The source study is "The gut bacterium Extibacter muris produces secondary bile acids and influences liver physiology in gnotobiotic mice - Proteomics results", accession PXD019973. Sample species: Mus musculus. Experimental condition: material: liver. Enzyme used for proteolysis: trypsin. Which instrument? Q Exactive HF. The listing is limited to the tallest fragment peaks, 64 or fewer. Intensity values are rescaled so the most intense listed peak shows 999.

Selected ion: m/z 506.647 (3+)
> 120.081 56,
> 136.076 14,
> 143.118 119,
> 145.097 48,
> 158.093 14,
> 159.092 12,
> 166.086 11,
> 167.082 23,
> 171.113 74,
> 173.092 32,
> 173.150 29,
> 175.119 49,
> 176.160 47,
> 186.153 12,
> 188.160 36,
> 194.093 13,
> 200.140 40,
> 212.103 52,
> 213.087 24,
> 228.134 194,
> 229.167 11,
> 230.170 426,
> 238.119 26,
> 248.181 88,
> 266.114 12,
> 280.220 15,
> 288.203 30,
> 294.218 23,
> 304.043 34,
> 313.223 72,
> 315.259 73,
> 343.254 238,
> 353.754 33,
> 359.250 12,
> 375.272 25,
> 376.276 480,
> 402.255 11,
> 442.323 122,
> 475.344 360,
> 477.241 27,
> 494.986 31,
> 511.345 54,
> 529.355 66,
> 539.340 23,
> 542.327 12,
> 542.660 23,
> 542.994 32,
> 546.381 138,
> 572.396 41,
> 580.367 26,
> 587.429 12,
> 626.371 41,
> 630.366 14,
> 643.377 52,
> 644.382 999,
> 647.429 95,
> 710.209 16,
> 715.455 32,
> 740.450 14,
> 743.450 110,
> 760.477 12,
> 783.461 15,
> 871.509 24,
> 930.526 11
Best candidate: (+229.16)-LVSDVQTAVK(+229.16) [very high]
Share of listed intensity explained: 77%; Cleavages seen: 9 of 9; Neutral mass: 1516.919 Da; Residues the ladder does not order: none
Marked peaks:
> 120.081 56 = ?,
> 136.076 14 = ?,
> 143.118 119 = internal-AV-CO,
> 145.097 48 = internal-TA-CO,
> 158.093 14 = ?,
> 159.092 12 = ?,
> 166.086 11 = ?,
> 167.082 23 = ?,
> 171.113 74 = internal-AV,
> 173.092 32 = internal-TA,
> 173.150 29 = ?,
> 175.119 49 = ?,
> 176.160 47 = ?,
> 186.153 12 = ?,
> 188.160 36 = ?,
> 194.093 13 = ?,
> 200.140 40 = internal-VQ-CO,
> 212.103 52 = ?,
> 213.087 24 = ?,
> 228.134 194 = internal-VQ,
> 229.167 11 = ?,
> 230.170 426 = tag ion,
> 238.119 26 = ?,
> 248.181 88 = ?,
> 266.114 12 = ?,
> 280.220 15 = ?,
> 288.203 30 = ?,
> 294.218 23 = ?,
> 304.043 34 = ?,
> 313.223 72 = ?,
> 315.259 73 = a1,
> 343.254 238 = b1,
> 353.754 33 = ?,
> 359.250 12 = y1-NH3,
> 375.272 25 = ?,
> 376.276 480 = y1,
> 402.255 11 = ?,
> 442.323 122 = b2,
> 475.344 360 = y2,
> 477.241 27 = ?,
> 494.986 31 = ?,
> 511.345 54 = b3-H2O,
> 529.355 66 = b3,
> 539.340 23 = ?,
> 542.327 12 = ?,
> 542.660 23 = ?,
> 542.994 32 = ?,
> 546.381 138 = y3,
> 572.396 41 = ?,
> 580.367 26 = ?,
> 587.429 12 = ?,
> 626.371 41 = b4-H2O,
> 630.366 14 = ?,
> 643.377 52 = ?,
> 644.382 999 = b4,
> 647.429 95 = y4,
> 710.209 16 = ?,
> 715.455 32 = a5,
> 740.450 14 = ?,
> 743.450 110 = b5,
> 760.477 12 = ?,
> 783.461 15 = ?,
> 871.509 24 = b6,
> 930.526 11 = ?